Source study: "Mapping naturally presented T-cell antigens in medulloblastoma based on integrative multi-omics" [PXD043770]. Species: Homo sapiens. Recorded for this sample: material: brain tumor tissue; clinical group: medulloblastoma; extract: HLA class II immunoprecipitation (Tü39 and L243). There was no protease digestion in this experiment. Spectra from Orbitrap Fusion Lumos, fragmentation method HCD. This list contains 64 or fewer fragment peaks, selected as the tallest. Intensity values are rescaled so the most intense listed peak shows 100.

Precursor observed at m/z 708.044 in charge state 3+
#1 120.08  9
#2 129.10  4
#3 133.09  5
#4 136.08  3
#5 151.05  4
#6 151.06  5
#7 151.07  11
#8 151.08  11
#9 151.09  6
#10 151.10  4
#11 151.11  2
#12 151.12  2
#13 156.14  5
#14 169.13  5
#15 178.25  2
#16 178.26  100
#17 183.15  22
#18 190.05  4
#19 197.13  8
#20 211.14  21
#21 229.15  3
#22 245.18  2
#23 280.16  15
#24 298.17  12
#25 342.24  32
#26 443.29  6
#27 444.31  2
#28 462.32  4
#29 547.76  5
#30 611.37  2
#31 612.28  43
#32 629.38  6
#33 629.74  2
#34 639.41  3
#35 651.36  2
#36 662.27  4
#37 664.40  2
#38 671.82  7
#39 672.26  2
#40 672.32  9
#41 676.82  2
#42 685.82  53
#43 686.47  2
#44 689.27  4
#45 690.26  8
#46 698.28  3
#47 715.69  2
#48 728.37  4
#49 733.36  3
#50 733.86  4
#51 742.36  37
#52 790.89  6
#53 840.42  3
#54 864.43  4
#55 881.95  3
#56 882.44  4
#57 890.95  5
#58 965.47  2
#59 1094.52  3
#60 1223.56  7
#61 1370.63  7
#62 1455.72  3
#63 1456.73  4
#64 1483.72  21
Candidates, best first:
  HGERAELATEEFLPVTPIL (prob. 0.99)
Modified residues: none; Molecular formula: C96H152N24O30; Bonds covered: 10 of 18; Residues whose order the peaks leave open: H1-A8
Explained peaks: 120.08 (immonium F); 169.13 (int. PV-CO); 183.15 (int. LP-CO); 197.13 (int. PV); 211.14 (int. LP); 245.18 (y_2); 280.16 (int. PVT-H2O); 298.17 (int. PVT); 342.24 (y_3); 443.29 (y_4); 547.76 (b_10(2+)); 612.28 (b_11(2+)); 639.41 (y_6); 676.82 (b_12-H2O(2+)); 685.82 (b_12(2+)); 733.36 (b_13-H2O(2+)); 733.86 (b_13-H2O(2+) isotope); 742.36 (b_13(2+)); 790.89 (b_14(2+)); 840.42 (b_15(2+)); 864.43 (b_8); 881.95 (b_16-H2O(2+)); 882.44 (b_16-NH3(2+)); 890.95 (b_16(2+)); 965.47 (b_9); 1094.52 (b_10); 1223.56 (b_11); 1370.63 (b_12); 1455.72 (a_13); 1456.73 (a_13 isotope); 1483.72 (b_13)